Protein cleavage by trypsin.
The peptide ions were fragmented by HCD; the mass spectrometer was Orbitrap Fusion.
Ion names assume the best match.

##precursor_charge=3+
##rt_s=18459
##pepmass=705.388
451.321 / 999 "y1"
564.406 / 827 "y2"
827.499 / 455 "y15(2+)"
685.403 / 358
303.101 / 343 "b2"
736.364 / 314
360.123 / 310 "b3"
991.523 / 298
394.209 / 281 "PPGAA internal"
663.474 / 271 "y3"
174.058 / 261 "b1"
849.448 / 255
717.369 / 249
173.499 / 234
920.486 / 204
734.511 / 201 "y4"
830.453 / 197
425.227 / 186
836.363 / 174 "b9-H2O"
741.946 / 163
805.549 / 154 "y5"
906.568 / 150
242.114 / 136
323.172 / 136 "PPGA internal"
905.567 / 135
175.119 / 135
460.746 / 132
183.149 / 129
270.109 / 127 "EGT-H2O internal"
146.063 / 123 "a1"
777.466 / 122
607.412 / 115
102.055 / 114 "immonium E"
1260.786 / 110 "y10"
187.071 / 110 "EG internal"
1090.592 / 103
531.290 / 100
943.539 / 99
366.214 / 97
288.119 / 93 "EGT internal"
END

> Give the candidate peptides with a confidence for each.
[+42.0106]-MEGTPPGAAPSSALAAVLK[+304.2071] (confidence 0.99)

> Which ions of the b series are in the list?
b1, b2 and b3.

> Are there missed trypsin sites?
Count: 0.

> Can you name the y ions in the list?
y1, y2, y3, y4, y5, y10 and y15.